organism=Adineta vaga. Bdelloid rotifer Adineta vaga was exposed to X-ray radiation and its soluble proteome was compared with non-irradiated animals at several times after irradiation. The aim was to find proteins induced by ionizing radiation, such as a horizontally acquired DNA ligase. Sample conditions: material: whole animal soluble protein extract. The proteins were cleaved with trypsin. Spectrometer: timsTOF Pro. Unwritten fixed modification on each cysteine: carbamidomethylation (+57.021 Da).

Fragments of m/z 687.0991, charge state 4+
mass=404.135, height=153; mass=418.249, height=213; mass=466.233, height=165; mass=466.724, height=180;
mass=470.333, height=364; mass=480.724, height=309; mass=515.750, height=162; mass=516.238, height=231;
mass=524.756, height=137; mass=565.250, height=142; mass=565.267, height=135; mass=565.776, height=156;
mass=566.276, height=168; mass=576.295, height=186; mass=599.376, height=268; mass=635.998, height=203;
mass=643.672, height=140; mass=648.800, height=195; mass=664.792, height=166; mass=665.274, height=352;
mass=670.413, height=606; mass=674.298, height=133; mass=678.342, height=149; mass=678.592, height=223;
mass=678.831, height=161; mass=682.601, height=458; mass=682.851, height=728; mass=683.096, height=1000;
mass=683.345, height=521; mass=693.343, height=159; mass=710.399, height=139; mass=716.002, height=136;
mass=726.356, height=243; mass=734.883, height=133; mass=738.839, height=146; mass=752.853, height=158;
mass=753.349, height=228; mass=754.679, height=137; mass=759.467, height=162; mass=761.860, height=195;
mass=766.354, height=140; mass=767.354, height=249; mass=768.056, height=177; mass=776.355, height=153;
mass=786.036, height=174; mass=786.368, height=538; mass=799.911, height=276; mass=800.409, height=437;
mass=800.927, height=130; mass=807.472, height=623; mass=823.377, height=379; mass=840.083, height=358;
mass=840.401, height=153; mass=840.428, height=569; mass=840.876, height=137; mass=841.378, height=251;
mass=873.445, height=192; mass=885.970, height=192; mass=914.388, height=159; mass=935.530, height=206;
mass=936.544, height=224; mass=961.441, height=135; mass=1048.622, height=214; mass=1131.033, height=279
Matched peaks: 470.333 is y4, 599.376 is y5 +E, 670.413 is y6 +A, 807.472 is y7 +H, 935.530 is y8 +Q, 1048.622 is y9 +L, 799.911 is y13^2, 635.998 is y16^3 +HAV, 840.083 is y22^3, 840.401 is b8, 524.756 is b10^2 +HA, 566.276 is b5-NH3, 766.354 is b7-NH3, 823.377 is b8-NH3, 480.724 is b9-NH3^2, 515.750 is b10-H2O^2, 516.238 is b10-NH3^2, 565.776 is b11-NH3^2, 674.298 is b13-NH3^2, 840.876 is b15-NH3^2, 961.441 is b17-NH3^2, 682.601 is precursor-H2O^4, 404.135 is internal CGW, 682.851 is precursor-H2O^4 isotope, 683.096 is precursor-H2O^4 2nd isotope, 683.345 is precursor-H2O^4 3rd isotope, 800.409 is y13^2 isotope, 841.378 is b15-NH3^2 isotope
Sequence: QVAFHEAGHAVCGWFLQHAEPILK (confidence 0.90)
Modified residues: only the fixed ones; Chemical formula: C127H185N35O32S; Mass error: +1.0 ppm; Explained intensity: 55%; Backbone bonds with an ion: 10 of 23; Order not fixed by the main ion series: Q1-V2, A3-G8, H9-A10, C12-F15, P21-K24